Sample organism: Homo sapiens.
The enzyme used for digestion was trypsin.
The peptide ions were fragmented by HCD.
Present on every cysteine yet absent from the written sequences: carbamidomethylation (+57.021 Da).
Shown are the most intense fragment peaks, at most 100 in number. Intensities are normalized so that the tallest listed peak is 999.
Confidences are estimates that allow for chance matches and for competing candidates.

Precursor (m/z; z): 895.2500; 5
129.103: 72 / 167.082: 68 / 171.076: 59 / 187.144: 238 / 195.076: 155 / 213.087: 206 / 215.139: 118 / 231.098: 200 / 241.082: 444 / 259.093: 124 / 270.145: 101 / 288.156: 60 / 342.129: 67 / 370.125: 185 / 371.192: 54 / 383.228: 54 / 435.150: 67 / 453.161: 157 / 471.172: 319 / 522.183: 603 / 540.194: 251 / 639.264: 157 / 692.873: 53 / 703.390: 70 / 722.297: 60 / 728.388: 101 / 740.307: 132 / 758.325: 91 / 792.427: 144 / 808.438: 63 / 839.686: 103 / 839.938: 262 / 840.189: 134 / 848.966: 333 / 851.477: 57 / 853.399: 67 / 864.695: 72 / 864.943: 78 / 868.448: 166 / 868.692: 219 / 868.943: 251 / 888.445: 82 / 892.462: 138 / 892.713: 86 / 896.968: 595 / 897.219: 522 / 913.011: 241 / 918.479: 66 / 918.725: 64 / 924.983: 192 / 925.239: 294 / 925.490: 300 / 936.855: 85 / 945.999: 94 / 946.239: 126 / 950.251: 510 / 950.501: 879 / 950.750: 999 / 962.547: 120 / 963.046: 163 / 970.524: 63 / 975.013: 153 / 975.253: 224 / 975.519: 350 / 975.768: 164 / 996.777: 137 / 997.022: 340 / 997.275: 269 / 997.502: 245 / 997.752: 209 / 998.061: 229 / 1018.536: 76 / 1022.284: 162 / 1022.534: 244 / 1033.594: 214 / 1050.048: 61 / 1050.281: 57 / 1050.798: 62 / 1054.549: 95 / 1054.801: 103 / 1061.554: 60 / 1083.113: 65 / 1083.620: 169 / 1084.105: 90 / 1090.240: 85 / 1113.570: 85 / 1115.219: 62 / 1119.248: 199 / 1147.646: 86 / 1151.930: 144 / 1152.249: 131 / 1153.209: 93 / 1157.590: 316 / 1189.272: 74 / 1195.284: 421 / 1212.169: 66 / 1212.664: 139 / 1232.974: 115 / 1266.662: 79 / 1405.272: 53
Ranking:
1. EEETSVTILDSSEEDKEKEEVAAVKIQAAFRGHIAREEAK	90%
Elemental formula: C190H311N53O71 | Calculated mass: 4471.2354 Da | Mass error: -4.9 ppm | From protein: Sperm surface protein Sp17 (SPA17, Q15506) | Measured neutral mass: 4471.214 Da
Peak labels:
129.10  y1-18
231.10  a2
241.08  b2-18
259.09  b2
270.15  internal TSV-18
288.16  internal TSV
370.13  b3-18
371.19  internal EVAA
471.17  b4-18
692.87  y12^2
728.39  y13^2
758.33  b7-18
792.43  y14^2
808.44  y22^3
848.97  y15^2
913.01  y16^2
936.86  y25^3
962.55  y17^2
963.05  y17^2 M+1
998.06  y18^2
1033.59  y19^2
1083.11  y20^2
1090.24  y29^3
1119.25  y30^3
1147.65  y21^2
1157.59  y31^3
1195.28  y32^3
1212.17  y22^2
1212.66  y22^2 M+1
1232.97  y33^3
1266.66  y34^3